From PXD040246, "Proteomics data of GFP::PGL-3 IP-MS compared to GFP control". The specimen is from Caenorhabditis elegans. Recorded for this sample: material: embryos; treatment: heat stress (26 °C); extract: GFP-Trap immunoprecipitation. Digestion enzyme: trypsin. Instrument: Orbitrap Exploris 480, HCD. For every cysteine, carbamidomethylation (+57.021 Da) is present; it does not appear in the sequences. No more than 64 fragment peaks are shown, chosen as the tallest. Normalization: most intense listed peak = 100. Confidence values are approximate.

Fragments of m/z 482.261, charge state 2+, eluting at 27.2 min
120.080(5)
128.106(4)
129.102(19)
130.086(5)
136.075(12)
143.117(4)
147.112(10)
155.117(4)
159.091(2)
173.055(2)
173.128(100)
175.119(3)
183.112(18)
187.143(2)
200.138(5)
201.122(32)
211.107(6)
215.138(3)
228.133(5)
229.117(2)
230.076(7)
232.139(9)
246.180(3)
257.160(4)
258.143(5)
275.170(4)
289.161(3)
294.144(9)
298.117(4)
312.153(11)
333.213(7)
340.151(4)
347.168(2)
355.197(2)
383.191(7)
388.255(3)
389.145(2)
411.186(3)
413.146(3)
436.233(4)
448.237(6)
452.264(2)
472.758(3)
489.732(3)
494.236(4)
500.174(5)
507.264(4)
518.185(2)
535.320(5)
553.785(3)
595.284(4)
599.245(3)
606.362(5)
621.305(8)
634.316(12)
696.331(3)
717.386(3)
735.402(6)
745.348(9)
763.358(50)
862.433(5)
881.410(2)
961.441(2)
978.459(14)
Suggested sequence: EVEAFIQK (firm)
Modified residues: none | Monoisotopic mass: 962.5073 Da | Intensity explained: 24% | Cleavages seen: 6 of 7 | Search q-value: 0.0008 | Protein: Serrate RNA effector molecule homolog (srrt-1, Q966L5) | Location: 558-565 | Precursor neutral mass: 962.507 Da
Annotated peaks:
201.122: a2
129.102: y1-H2O
147.112: y1
735.402: y6
211.107: b2-H2O
258.143: y2-NH3
120.080: Imm-F
535.320: y4
130.086: y1-NH3
606.362: y5
275.170: y2
340.151: b3-H2O
257.160: y2-H2O
717.386: y6-H2O
411.186: b4-H2O
388.255: y3
229.117: b2